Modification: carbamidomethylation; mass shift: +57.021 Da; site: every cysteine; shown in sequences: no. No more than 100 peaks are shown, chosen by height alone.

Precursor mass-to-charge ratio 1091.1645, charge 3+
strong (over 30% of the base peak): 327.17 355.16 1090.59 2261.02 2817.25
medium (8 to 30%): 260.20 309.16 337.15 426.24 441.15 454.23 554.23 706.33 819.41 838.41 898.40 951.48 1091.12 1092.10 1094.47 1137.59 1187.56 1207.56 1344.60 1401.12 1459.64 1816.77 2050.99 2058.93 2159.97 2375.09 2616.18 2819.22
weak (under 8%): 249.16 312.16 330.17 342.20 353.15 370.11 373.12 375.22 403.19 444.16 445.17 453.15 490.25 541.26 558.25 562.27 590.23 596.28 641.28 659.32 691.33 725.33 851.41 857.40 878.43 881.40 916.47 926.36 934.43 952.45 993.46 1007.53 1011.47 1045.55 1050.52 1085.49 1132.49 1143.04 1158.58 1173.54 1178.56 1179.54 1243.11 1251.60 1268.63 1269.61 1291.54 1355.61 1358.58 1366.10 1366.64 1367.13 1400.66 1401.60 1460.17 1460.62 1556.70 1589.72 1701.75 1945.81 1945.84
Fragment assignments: 260.20 [y2 +LK], 375.22 [y3 +D], 490.25 [y4 +D], 706.33 [y6 +SE], 819.41 [y7 +I], 934.43 [y8 +D], 1094.47 [y9 +C], 1207.56 [y10 +I], 1344.60 [y11 +H], 1459.64 [y12 +D], 1701.75 [y14 +LE], 1816.77 [y15 +D], 1945.84 [y16 +E], 2058.93 [y17 +L], 2159.97 [y18 +T], 2261.02 [y19 +T], 1187.56 [y20++ +L], 1251.60 [y21++ +Q], 2616.18 [y22 +N], 1366.10 [y23++ +D], 355.16 [b4], 454.23 [b5 +V], 541.26 [b6 +S], 898.40 [b9 +DNQ], 1011.47 [b10 +L], 1178.56 [y20-H2O++], 1401.12 [y24-NH3++], 337.15 [b4-H2O], 993.46 [b10-H2O], 327.17 [a4], 426.24 [a5], 1085.49 [parent-NH3+++], 312.16 [int ISE-H2O], 330.17 [int ISE], 445.17 [int SDNQ]
Likeliest peptide: [-17.0265]-QGSVVSDNQLTTLEDLEDHICDISEDDLK
Est. probability: 0.99
Mods: cyclisation to pyroglutamate on the N-terminus
Molecular formula: C135H215N35O57S
Calculated mass: 3270.4722 Da
Precursor mass error: -0.2 ppm
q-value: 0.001
From protein: [histone H3]-lysine(4) N-trimethyltransferase (smyd1b, Q2MJQ9)
Residues: 112-140
Protein's organism: Danio rerio
Order taken from the database: Q1-V4, L16-E17, S24-E25, L28-K29

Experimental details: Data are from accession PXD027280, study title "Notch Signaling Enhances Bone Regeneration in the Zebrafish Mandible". Species: Danio rerio. The sample: material: regenerating mandible tissue. The peptides result from digestion with trypsin. Acquisition was done on Q Exactive HF. These are deconvoluted peaks, so an ion of higher charge, the precursor included, can appear at its 1+ m/z.